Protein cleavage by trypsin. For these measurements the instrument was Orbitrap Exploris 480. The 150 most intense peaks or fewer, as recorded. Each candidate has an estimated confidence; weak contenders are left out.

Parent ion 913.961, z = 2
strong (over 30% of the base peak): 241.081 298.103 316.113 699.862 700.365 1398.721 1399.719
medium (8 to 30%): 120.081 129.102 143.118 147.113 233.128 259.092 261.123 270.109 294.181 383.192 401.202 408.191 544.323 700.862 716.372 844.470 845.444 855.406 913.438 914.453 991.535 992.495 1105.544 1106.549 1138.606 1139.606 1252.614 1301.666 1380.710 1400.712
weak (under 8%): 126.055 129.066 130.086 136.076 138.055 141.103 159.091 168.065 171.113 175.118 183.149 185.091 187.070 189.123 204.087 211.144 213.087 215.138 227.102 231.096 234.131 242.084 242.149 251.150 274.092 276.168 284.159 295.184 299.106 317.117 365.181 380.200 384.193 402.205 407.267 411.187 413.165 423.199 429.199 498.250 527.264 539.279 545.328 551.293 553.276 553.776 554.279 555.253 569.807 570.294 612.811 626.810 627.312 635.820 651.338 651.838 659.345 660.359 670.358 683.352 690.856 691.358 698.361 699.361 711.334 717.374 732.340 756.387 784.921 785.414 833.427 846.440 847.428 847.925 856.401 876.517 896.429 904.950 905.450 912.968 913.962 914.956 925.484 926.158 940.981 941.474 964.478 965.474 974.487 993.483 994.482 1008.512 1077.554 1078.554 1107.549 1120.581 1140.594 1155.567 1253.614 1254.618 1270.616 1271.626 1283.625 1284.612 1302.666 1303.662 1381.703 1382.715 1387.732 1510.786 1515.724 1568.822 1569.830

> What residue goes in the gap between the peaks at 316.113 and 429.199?
Gap: 113.086 | Match: leucine or isoleucine (L/I) | Residue mass: 113.084

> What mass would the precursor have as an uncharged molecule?
Evaluating 2 × (m/z − 1.00728) gives 1825.907 Da.

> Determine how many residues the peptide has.
The peptide is 15 residues long.

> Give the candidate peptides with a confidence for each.
EEGIPYFFKGDHLFK - very high, 99%

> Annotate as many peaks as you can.
| m/z | ion |
|---|---|
| 120.08 | F immonium |
| 129.10 | y1-H2O+ |
| 130.09 | y1-NH3+ |
| 136.08 | Y immonium |
| 143.12 | internal GI-CO |
| 147.11 | y1+ |
| 171.11 | internal GI |
| 183.15 | internal IP-CO |
| 187.07 | internal EG |
| 211.14 | internal IP |
| 231.10 | a2+ |
| 233.13 | internal PY-CO |
| 234.13 | internal PY-CO isotope |
| 241.08 | b2-H2O+ |
| 242.08 | b2-H2O+ isotope |
| 251.15 | internal HL |
| 259.09 | b2+ |
| 261.12 | internal PY |
| 276.17 | y2-H2O+ |
| 294.18 | y2+ |
| 295.18 | y2+ isotope |
| 298.10 | b3-H2O+ |
| 299.11 | b3-H2O+ isotope |
| 316.11 | b3+ |
| 317.12 | b3+ isotope |
| 401.20 | a4+ |
| 402.21 | a4+ isotope |
| 407.27 | y3+ |
| 408.19 | internal PYF |
| 411.19 | b4-H2O+ |
| 423.20 | internal GDHL |
| 429.20 | b4+ |
| 544.32 | y4+ |
| 545.33 | y4+ isotope |
| 569.81 | y9++ |
| 651.34 | y10++ |
| 651.84 | y10++ isotope |
| 659.35 | y5+ |
| 683.35 | internal PYFFK |
| 690.86 | y11-H2O++ |
| 691.36 | y11-H2O++ isotope |
| 698.36 | y6-H2O+ |
| 699.36 | y6-H2O+ isotope |
| 699.86 | y11++ |
| 700.37 | y11++ isotope |
| 700.86 | y11++ 2nd isotope |
| 716.37 | y6+ |
| 717.37 | y6+ isotope |
| 784.92 | y13++ |
| 844.47 | y7+ |
| 904.95 | p-H2O++ |
| 905.45 | p-H2O++ isotope |
| 913.96 | p++ |
| 991.54 | y8+ |
| 1138.61 | y9+ |
| 1139.61 | y9+ isotope |
| 1301.67 | y10+ |
| 1302.67 | y10+ isotope |
| 1303.66 | y10+ 2nd isotope |
| 1380.71 | y11-H2O+ |
| 1381.70 | y11-H2O+ isotope |
| 1382.72 | y11-H2O+ 2nd isotope |
| 1398.72 | y11+ |
| 1399.72 | y11+ isotope |
| 1400.71 | y11+ 2nd isotope |
| 1515.72 | b13-H2O+ |
| 1568.82 | y13+ |
| 1569.83 | y13+ isotope |

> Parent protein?
Hemopexin (Wap65, A1YTM9), residues 43 to 57; it is shared, with other genes numbering 2.

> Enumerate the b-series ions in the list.
b2, b3 and b4.

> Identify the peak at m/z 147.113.
Ion: y1+. m/z: 147.113. Corresponds to the last residue (K), charge 1+.